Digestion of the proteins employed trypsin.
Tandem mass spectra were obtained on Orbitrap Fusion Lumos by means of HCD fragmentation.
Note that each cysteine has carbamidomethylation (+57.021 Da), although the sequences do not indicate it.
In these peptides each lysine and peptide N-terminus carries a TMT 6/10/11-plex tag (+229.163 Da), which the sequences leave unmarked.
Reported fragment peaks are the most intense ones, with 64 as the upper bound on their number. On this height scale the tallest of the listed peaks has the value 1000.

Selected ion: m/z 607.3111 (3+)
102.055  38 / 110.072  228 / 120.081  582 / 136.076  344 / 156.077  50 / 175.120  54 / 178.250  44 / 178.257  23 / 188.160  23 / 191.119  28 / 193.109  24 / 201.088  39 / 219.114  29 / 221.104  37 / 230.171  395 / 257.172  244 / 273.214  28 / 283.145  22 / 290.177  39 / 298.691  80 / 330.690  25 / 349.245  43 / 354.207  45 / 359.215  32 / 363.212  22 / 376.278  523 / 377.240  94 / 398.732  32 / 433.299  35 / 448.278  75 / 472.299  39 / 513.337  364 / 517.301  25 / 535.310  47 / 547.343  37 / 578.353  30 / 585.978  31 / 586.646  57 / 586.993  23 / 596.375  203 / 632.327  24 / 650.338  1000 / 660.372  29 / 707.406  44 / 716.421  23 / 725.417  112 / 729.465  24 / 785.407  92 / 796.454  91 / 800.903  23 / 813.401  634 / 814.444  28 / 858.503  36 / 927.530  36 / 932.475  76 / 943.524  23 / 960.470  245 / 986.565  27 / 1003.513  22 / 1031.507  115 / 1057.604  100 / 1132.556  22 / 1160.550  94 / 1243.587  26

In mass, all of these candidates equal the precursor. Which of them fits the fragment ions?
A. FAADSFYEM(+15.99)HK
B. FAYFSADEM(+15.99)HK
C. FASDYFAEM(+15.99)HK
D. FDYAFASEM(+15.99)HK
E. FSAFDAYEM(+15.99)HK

C: FASDYFAEM(+15.99)HK.

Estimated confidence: 99%
Marked peaks:
102.055  imm. E
110.072  imm. H
120.081  imm. F
136.076  imm. Y
191.119  internal FA-CO
201.088  internal AE
219.114  internal FA
230.171  cleaved tag
257.172  y2(2+)
298.691  y3-CH4SO(2+)
330.690  y3(2+)
349.245  a1
376.278  y1
377.240  b1
448.278  b2
513.337  y2
517.301  b3-H2O
535.310  b3
585.978  precursor-CH4SO(3+)
596.375  y3-CH4SO
632.327  b4-H2O
650.338  b4
660.372  y3
725.417  y4-CH4SO
785.407  a5
796.454  y5-CH4SO
813.401  b5
932.475  a6
943.524  y6-CH4SO
960.470  b6
1003.513  a7
1031.507  b7
1132.556  a8
1160.550  b8
1243.587  b9-CH4SO